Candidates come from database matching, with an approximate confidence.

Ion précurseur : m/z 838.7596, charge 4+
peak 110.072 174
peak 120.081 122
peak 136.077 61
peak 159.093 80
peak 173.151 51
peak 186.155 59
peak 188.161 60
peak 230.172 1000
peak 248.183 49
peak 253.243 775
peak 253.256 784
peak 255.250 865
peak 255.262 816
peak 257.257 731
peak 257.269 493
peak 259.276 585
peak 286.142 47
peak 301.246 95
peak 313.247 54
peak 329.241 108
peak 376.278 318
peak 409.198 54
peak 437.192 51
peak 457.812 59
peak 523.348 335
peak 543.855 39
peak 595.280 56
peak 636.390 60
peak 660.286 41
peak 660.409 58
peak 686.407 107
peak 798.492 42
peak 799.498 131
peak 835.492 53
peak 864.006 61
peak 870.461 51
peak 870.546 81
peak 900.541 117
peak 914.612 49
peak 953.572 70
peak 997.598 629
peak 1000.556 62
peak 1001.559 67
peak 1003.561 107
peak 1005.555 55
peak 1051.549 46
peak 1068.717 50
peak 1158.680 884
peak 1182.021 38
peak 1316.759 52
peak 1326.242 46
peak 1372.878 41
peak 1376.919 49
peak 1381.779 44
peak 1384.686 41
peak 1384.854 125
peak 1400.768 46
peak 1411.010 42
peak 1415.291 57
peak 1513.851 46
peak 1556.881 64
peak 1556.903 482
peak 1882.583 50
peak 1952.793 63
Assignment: [TMT6plex]-VLK[TMT6plex]DEDILGDLGLASK[TMT6plex]PTLYFK[TMT6plex] (prob. 99%)
Formula: C145[13C]16H263N29[15N]4O42
Monoisotopic mass: 3350.9877 Da
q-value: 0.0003
Protein: very-long-chain enoyl-CoA reductase (MGAL_10B072450, A0A8B6GZ97)
Position in protein: 92-113
Precursor neutral mass: 3351.009 Da
Ions assigned:
peak 110.072 174 <unknown>
peak 120.081 122 <immonium F>
peak 136.077 61 <immonium Y>
peak 159.093 80 <unknown>
peak 173.151 51 <unknown>
peak 186.155 59 <unknown>
peak 188.161 60 <unknown>
peak 230.172 1000 <cleaved tag>
peak 248.183 49 <unknown>
peak 253.243 775 <unknown>
peak 253.256 784 <unknown>
peak 255.250 865 <unknown>
peak 255.262 816 <unknown>
peak 257.257 731 <unknown>
peak 257.269 493 <unknown>
peak 259.276 585 <unknown>
peak 286.142 47 <internal LGD>
peak 301.246 95 <a1>
peak 313.247 54 <unknown>
peak 329.241 108 <b1>
peak 376.278 318 <y1>
peak 409.198 54 <unknown>
peak 437.192 51 <unknown>
peak 457.812 59 <b4^2>
peak 523.348 335 <y2>
peak 543.855 39 <unknown>
peak 595.280 56 <unknown>
peak 636.390 60 <b7^2>
peak 660.286 41 <unknown>
peak 660.409 58 <unknown>
peak 686.407 107 <y3>
peak 798.492 42 <unknown>
peak 799.498 131 <y4>
peak 835.492 53 <b11^2>
peak 864.006 61 <b12^2>
peak 870.461 51 <unknown>
peak 870.546 81 <unknown>
peak 900.541 117 <y5>
peak 914.612 49 <b4>
peak 953.572 70 <unknown>
peak 997.598 629 <y6>
peak 1000.556 62 <unknown>
peak 1001.559 67 <unknown>
peak 1003.561 107 <unknown>
peak 1005.555 55 <unknown>
peak 1051.549 46 <unknown>
peak 1068.717 50 <unknown>
peak 1158.680 884 <b6>
peak 1182.021 38 <unknown>
peak 1316.759 52 <unknown>
peak 1326.242 46 <unknown>
peak 1372.878 41 <unknown>
peak 1376.919 49 <unknown>
peak 1381.779 44 <unknown>
peak 1384.686 41 <unknown>
peak 1384.854 125 <b8>
peak 1400.768 46 <unknown>
peak 1411.010 42 <unknown>
peak 1415.291 57 <unknown>
peak 1513.851 46 <unknown>
peak 1556.881 64 <unknown>
peak 1556.903 482 <b10>
peak 1882.583 50 <unknown>
peak 1952.793 63 <unknown>

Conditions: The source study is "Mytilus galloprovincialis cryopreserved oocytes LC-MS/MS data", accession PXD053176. The sample was obtained from Mytilus galloprovincialis. Conditions of this sample: material: oocytes; multiplexed conditions: seawater control, DMSO 1.5 M, ethylene glycol 1.5 M, each cryoprotectant with flash freezing or monitored slow freezing; fraction: 8. Digestion: trypsin. Instrument for these spectra: LTQ Orbitrap Elite.